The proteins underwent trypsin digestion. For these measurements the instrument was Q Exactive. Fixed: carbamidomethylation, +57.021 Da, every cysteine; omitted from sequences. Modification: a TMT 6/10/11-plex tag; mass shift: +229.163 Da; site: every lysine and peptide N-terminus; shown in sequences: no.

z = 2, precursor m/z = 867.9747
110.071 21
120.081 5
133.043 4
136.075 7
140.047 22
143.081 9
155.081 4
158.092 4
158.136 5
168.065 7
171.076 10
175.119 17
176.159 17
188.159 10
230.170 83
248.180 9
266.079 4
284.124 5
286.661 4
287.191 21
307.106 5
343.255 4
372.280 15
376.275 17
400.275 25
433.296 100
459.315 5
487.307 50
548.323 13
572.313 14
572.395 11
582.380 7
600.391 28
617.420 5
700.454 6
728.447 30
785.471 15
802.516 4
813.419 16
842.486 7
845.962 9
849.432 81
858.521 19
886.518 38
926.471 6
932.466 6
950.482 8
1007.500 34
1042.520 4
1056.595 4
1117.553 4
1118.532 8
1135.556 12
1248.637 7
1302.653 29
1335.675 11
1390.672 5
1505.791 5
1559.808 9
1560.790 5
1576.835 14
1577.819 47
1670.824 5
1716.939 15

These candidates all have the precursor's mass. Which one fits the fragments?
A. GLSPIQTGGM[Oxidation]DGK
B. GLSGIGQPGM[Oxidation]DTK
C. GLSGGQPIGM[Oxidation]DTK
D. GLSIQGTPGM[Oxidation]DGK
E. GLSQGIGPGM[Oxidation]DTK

Final answer: D, GLSIQGTPGM[Oxidation]DGK. For the b and y ions, the match counts are 9 for A, 7 for B, 6 for C, 17 for D and 9 for E.

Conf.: fairly confident
Marked peaks:
| m/z | ion |
|---|---|
| 155.081 | int(PG) |
| 230.170 | tag ion |
| 287.191 | b1 |
| 372.280 | a2 |
| 376.275 | y1 |
| 400.275 | b2 |
| 433.296 | y2 |
| 459.315 | a3 |
| 487.307 | b3 |
| 548.323 | y3 |
| 572.395 | a4 |
| 582.380 | b4-H2O |
| 600.391 | b4 |
| 700.454 | a5 |
| 728.447 | b5 |
| 785.471 | b6 |
| 849.432 | y6 |
| 858.521 | a7 |
| 886.518 | b7 |
| 932.466 | y7-H2O |
| 950.482 | y7 |
| 1007.500 | y8 |
| 1117.553 | y9-H2O |
| 1118.532 | y9-NH3 |
| 1135.556 | y9 |
| 1248.637 | y10 |
| 1302.653 | b11 |
| 1335.675 | y11 |